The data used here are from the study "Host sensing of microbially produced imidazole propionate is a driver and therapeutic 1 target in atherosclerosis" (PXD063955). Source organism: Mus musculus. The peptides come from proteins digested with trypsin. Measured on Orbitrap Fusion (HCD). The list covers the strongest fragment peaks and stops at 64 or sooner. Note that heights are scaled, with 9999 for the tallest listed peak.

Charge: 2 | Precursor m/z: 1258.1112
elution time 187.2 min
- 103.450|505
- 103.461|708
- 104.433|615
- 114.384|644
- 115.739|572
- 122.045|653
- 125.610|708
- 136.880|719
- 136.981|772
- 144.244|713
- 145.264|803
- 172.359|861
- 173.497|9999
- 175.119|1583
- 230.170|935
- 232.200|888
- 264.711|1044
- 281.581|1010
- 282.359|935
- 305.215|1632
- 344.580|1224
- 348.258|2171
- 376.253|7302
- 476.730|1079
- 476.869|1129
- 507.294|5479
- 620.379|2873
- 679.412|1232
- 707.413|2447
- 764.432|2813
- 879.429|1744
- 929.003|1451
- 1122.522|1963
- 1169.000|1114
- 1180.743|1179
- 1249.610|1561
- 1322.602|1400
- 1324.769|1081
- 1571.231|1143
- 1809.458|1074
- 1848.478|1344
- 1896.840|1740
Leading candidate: [TMTpro]-AMLSGPGQFAENETNEVNFR - probable
Calculated mass: 2514.2134 Da | Precursor mass error: -2.2 ppm | Matched intensity: 48% | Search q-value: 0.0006 | Measured neutral mass: 2514.208 Da
Peak assignments:
- 103.450|505 "n/a"
- 103.461|708 "n/a"
- 104.433|615 "n/a"
- 114.384|644 "n/a"
- 115.739|572 "n/a"
- 122.045|653 "n/a"
- 125.610|708 "n/a"
- 136.880|719 "n/a"
- 136.981|772 "n/a"
- 144.244|713 "n/a"
- 145.264|803 "n/a"
- 172.359|861 "n/a"
- 173.497|9999 "n/a"
- 175.119|1583 "y1"
- 230.170|935 "n/a"
- 232.200|888 "n/a"
- 264.711|1044 "n/a"
- 281.581|1010 "n/a"
- 282.359|935 "n/a"
- 305.215|1632 "intact tag"
- 344.580|1224 "n/a"
- 348.258|2171 "a1"
- 376.253|7302 "b1"
- 476.730|1079 "n/a"
- 476.869|1129 "n/a"
- 507.294|5479 "b2"
- 620.379|2873 "b3"
- 679.412|1232 "a4"
- 707.413|2447 "b4"
- 764.432|2813 "b5"
- 879.429|1744 "y7"
- 929.003|1451 "n/a"
- 1122.522|1963 "y9"
- 1169.000|1114 "n/a"
- 1180.743|1179 "n/a"
- 1249.610|1561 "p-NH3 2+"
- 1322.602|1400 "y11"
- 1324.769|1081 "n/a"
- 1571.231|1143 "n/a"
- 1809.458|1074 "n/a"
- 1848.478|1344 "n/a"
- 1896.840|1740 "n/a"